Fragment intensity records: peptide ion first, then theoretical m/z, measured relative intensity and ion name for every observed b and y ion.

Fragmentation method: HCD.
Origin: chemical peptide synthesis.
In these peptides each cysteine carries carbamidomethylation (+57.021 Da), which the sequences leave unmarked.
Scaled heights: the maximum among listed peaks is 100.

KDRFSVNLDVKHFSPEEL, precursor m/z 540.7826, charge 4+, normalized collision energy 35
132.102(100)[y1]  538.280(39)[b9++]  837.442(38)[b14++]  558.630(28)[b14+++]  634.331(24)[b5]  424.225(18)[b7++]  480.767(16)[b8++]  633.995(16)[b16+++]  590.981(15)[b15+++]  547.299(13)[b4]
1075.553(13)[b9]  847.442(12)[b7]  733.399(11)[b6]  793.926(11)[b13++]  367.203(9)[b6++]  261.145(8)[y2]  950.489(8)[b16++]  714.362(7)[y12++]  543.285(6)[y9++]  587.814(6)[b10++]
400.230(5)[b3]  487.240(5)[y4]  657.340(5)[y11++]  677.009(5)[b17+++]  720.391(5)[b12++]  960.526(4)[b8]  1174.621(4)[b10]  1302.716(3)[b11]  529.619(2)[b13+++]

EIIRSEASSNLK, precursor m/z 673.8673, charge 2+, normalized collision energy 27
1087.538(100)[b10]  1200.622(60)[b11]  147.113(56)[y1]  260.197(29)[y2]  973.495(23)[b9]  886.463(17)[b8]  600.815(16)[b11++]  619.341(16)[y6]  799.431(15)[b7]  728.394(14)[b6]
835.416(12)[y8]  461.272(11)[y4]  609.346(11)[y11++]  544.273(10)[b10++]  548.304(10)[y5]  512.319(9)[b4]  243.134(8)[b2]

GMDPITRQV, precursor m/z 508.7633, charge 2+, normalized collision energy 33
713.430(100)[y6]  503.294(48)[y4]  357.219(36)[y6++]  616.378(28)[y5]  189.069(23)[b2]  828.457(22)[y7]  304.096(11)[b3]  402.246(7)[y3]  118.086(2)[y1]  401.149(2)[b4]
414.732(2)[y7++]  246.145(1)[y2]  771.382(1)[b7]

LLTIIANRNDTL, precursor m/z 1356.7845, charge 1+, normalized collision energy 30
1124.642(100)[b10]  1243.700(47)[y11]  895.572(17)[b8]  328.223(13)[b3]  441.307(10)[b4]  1225.690(8)[b11]  618.321(5)[y5]  1009.615(5)[b9]  625.428(4)[b6]  732.363(4)[y6]
803.401(4)[y7]

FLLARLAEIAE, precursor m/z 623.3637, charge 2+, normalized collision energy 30
914.546(100)[b8]  219.098(77)[y2]  148.060(56)[y1]  1027.630(47)[b9]  985.568(40)[y9]  261.160(30)[b2]  1098.652(22)[y10]  457.777(20)[b8++]  785.503(15)[b7]  872.484(14)[y8]
801.446(8)[y7]  332.182(6)[y3]  601.382(6)[b5]  374.244(4)[b3]  514.319(4)[b9++]  714.466(4)[b6]  393.255(3)[b7++]  461.224(2)[y4]

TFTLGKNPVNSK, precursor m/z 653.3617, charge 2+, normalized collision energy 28
529.304(100)[y10++]  843.468(77)[y8]  249.123(49)[b2]  1057.600(47)[y10]  350.171(44)[b3]  544.309(38)[y5]  658.352(37)[y6]  956.552(35)[y9]  348.188(33)[y3]  234.145(23)[y2]
762.414(20)[b7]  602.838(19)[y11++]  478.780(15)[y9++]  786.447(15)[y7]  958.536(13)[b9]  147.113(10)[y1]  1072.579(9)[b10]  648.372(8)[b6]  422.238(6)[y8++]  463.255(5)[b4]
1159.611(4)[b11]  430.237(2)[b8++]  447.256(2)[y4]  580.309(2)[b11++]  859.467(1)[b8]

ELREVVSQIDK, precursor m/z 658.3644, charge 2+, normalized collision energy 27
593.843(100)[y10++]  262.140(93)[y2]  941.505(82)[b8]  1169.616(70)[b10]  1054.589(58)[b9]  147.113(53)[y1]  726.414(42)[b6]  590.314(28)[y5]  375.224(27)[y3]  813.446(17)[b7]
627.346(13)[b5]  689.383(12)[y6]  917.494(7)[y8]  363.711(5)[b6++]  399.235(5)[b3]  471.256(5)[b8++]  503.282(5)[y4]  537.301(5)[y9++]  788.451(5)[y7]  407.227(3)[b7++]